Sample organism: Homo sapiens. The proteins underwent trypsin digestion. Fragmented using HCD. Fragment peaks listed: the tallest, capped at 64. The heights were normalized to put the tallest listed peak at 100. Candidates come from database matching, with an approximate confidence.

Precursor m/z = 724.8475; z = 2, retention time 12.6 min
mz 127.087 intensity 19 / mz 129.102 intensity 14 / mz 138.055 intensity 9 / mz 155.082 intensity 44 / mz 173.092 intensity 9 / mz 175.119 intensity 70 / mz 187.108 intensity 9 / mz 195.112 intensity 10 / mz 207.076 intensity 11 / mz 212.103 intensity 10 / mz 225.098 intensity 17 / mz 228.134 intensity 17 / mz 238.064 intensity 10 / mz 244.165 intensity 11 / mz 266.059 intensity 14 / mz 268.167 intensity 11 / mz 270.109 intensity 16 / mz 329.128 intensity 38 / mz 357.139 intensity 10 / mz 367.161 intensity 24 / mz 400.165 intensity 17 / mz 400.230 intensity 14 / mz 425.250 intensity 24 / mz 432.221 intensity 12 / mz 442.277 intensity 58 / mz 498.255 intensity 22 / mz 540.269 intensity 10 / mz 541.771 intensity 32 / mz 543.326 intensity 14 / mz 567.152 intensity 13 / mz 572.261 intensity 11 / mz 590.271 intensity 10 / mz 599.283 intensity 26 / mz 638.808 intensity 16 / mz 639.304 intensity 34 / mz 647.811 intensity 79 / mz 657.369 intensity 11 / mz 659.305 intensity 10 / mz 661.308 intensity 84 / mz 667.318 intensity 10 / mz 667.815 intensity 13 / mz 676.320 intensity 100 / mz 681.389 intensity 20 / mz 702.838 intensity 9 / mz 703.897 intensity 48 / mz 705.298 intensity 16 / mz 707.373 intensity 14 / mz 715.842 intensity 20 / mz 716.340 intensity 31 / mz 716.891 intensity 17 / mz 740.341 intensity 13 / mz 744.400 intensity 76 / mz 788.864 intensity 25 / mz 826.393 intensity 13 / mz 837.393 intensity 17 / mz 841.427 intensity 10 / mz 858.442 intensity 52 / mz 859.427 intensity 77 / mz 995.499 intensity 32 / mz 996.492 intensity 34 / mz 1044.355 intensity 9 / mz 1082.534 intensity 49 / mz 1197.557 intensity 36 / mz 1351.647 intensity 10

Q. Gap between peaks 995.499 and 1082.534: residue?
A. With a residue mass of 87.032, serine (S) matches the gap of 87.035.

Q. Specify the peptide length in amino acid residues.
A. The peptide has 14 residues.

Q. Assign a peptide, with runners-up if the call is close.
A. PGPN[+0.9840]SHNSNTPGIR, confident, 99%

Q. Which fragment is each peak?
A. [(175.12, "y1+"), (442.28, "y4+"), (543.33, "y5+"), (657.37, "y6+"), (744.40, "y7+"), (858.44, "y8+"), (995.50, "y9+"), (498.26, "y9++"), (1082.53, "y10+"), (541.77, "y10++"), (1197.56, "y11+"), (599.28, "y11++"), (647.81, "y12++"), (1351.65, "y13+"), (676.32, "y13++"), (155.08, "b2+"), (367.16, "b4+"), (705.30, "b7+"), (425.25, "y4-NH3+"), (638.81, "y12-H2O++"), (667.32, "y13-H2O++"), (127.09, "a2+"), (715.84, "precursor-H2O++"), (716.34, "precursor-NH3++"), (225.10, "int. SH"), (268.17, "int. PGI"), (270.11, "int. GPN[+0.9840]"), (357.14, "int. GPN[+0.9840]S"), (667.82, "y13-H2O++ M+1")]

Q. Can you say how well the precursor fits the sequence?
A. The expected m/z is 724.8475, making the error 0.0 ppm.

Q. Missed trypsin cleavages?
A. Zero.

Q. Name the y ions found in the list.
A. y1, y4, y5, y6, y7, y8, y9, y10, y11, y12 and y13.

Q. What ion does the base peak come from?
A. m/z 676.320 is due to y13++, that is, the last 13 residues (GPNSHNSNTPGIR), charge 2+.